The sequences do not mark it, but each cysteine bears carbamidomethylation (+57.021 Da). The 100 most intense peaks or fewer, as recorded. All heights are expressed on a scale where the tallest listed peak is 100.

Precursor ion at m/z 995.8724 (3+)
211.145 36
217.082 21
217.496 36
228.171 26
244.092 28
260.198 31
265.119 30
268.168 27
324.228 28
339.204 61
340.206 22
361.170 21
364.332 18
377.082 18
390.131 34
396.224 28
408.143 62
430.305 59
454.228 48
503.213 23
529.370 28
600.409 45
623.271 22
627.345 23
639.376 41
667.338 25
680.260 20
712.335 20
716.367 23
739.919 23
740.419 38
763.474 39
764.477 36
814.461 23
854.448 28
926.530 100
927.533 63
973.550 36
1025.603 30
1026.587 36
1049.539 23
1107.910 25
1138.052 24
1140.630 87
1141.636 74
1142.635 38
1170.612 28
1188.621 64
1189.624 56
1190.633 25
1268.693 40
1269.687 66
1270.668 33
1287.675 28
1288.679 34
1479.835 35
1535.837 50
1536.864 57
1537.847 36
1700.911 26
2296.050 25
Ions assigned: 260.20 = y2+; 430.31 = y4+; 529.37 = y5+; 600.41 = y6+; 763.47 = y7+; 926.53 = y8+; 1025.60 = y9+; 1140.63 = y10+; 1268.69 = y11+; 739.92 = y13++; 1535.84 = y14+; 408.14 = b3+; 1188.62 = b10+; 1287.68 = b11+; 390.13 = b3-H2O+; 503.21 = b4-H2O+; 1170.61 = b10-H2O+; 1269.69 = b11-H2O+; 1270.67 = b11-NH3+; 1700.91 = b15-NH3+; 265.12 = a2+; 211.15 = int(PI); 217.08 = int(SE); 244.09 = int(QD); 268.17 = int(GPL); 324.23 = int(PIL); 339.20 = int(PLQ); 396.22 = int(GPLQ); 454.23 = int(PLQD); 639.38 = int(PILSEV); 716.37 = int(PLQDVY); 340.21 = int(PLQ) iso1; 740.42 = y13++ iso1; 764.48 = y7+ iso1; 927.53 = y8+ iso1; 1141.64 = y10+ iso1; 1142.64 = y10+ iso2; 1189.62 = b10+ iso1; 1190.63 = b10+ iso2; 1288.68 = b11+ iso1
Potential peptides:
1) EYDLKPILSEVYGPLQDVYYAVAVIK (99%)
Molecular formula: C142H217N29O41
Monoisotopic mass: 2984.5787 Da
Intensity explained: 74%
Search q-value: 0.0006
From protein: Transferrin (Tsf, A0A2Z6FI57)
Protein positions: 444-469
Measured neutral mass: 2984.595 Da
Stretches of unproven order: E1-D3, L4-E10, P14-L15, A23-V24, I25-K26

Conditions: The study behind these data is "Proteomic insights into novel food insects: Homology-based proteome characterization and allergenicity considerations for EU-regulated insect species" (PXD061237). Six edible insect species were profiled by nanoflow LC-MS/MS to build homology-based protein databases and detect allergens. The design compares species rather than treatments. Recorded for this sample: material: dried whole insect powder. The protease used was trypsin. These spectra were measured on Q Exactive HF.